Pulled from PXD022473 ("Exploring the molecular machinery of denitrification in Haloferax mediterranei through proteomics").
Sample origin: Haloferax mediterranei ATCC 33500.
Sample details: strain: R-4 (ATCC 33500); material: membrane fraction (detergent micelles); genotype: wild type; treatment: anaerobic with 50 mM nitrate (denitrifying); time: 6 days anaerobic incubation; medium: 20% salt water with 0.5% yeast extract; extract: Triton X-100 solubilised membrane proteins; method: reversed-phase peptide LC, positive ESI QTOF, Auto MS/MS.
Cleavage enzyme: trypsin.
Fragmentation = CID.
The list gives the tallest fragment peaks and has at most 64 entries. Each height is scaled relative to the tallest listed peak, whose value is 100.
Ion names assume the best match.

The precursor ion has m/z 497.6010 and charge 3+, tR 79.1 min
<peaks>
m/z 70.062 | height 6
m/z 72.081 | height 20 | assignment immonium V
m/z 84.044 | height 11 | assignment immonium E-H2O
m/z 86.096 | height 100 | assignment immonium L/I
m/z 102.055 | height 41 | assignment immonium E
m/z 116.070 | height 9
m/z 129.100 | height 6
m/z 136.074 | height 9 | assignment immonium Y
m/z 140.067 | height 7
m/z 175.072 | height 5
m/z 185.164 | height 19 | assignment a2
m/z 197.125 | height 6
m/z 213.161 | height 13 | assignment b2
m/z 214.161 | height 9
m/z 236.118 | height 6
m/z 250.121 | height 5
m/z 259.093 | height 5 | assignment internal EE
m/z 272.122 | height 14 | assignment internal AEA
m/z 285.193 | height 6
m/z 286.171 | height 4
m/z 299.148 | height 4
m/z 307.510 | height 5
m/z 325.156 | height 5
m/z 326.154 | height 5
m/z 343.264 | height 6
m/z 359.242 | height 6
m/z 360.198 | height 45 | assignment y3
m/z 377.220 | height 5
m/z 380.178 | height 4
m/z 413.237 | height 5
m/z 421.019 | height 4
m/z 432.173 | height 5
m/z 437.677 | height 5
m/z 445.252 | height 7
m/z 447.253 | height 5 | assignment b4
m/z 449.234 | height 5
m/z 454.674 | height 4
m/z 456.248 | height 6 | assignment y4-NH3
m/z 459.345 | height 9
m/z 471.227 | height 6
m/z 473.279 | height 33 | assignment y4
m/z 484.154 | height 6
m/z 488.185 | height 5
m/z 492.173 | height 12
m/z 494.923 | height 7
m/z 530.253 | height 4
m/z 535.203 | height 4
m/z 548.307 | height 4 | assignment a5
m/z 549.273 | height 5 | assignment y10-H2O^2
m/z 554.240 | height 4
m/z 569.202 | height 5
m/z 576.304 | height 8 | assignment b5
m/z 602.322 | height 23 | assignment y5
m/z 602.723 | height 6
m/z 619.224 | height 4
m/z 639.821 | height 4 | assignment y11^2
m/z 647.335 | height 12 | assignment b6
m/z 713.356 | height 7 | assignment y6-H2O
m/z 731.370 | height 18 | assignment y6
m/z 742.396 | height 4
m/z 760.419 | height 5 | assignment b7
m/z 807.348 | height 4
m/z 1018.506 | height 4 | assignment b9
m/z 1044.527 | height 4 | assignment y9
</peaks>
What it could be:
1. VLYAEALEELGQR (prob. 99%)
Chemical formula: C66H107N17O22 | Calculated monoisotopic mass: 1489.7777 Da | Explained intensity: 65% | Cleavages seen: 8 of 12 | Source protein: DUF4872 domain-containing protein (HFX_6060, I3RAC7) | Protein positions: 256-268 | Observed mass: 1489.781 Da